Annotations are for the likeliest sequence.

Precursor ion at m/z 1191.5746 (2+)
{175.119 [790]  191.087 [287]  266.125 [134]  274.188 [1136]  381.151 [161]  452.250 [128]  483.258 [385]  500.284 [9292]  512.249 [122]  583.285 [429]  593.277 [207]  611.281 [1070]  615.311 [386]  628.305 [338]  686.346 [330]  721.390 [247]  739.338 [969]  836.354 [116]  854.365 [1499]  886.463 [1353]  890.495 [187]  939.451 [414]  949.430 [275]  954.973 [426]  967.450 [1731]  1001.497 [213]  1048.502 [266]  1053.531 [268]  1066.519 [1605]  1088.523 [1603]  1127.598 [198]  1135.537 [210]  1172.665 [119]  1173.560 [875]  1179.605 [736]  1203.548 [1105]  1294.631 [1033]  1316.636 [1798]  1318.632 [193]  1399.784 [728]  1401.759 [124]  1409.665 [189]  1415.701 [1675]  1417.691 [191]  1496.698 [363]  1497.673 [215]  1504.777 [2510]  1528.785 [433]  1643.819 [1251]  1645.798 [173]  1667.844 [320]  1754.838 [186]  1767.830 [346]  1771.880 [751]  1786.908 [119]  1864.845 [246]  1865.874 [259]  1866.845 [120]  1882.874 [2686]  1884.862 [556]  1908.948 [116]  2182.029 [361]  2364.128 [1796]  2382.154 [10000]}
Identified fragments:
175.119	y1
274.188	y2
500.284	y4
615.311	y5
686.346	y6
886.463	y8
1001.497	y9
1088.523	y10
1203.548	y11
1316.636	y12
1415.701	y13
1528.785	y14
1643.819	y15
1771.880	y16
1908.948	y17
954.973	y17++
2182.029	y20
611.281	b6
739.338	b7
854.365	b8
967.450	b9
1066.519	b10
1179.605	b11
1294.631	b12
1496.698	b14
1767.830	b17
1882.874	b18
483.258	y4-NH3
1754.838	y16-NH3
836.354	b8-H2O
949.430	b9-H2O
1048.502	b10-H2O
1864.845	b18-H2O
583.285	a6
939.451	a9
2382.154	p
266.125	int HQ
381.151	int DHQ
Rank 1: LSGTDHQDIVLDSDSLADPEVR
Reliability: confident, 99%
Other candidates: none found
Modifications: none; Elemental formula: C99H160N28O40; Calculated mass: 2381.1347 Da; Error: -0.0 ppm; Matched intensity: 82%; From protein: asparagine synthase (glutamine-hydrolyzing) (asnO5, A0ABY3ZD70); Location: 321-342; Organism: Streptomyces rimosus; Precursor neutral mass: 2381.135 Da; Order not fixed by the main ion series: L1-S2, G3-D5, S15-L16, P19-E20

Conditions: Sample origin: Streptomyces rimosus subsp. rimosus. The sample: material: cells. The peptides come from proteins digested with trypsin. Instrument: Q Exactive HF. The peak lists were processed by MaxQuant, which moves fragments of known charge to their 1+ m/z.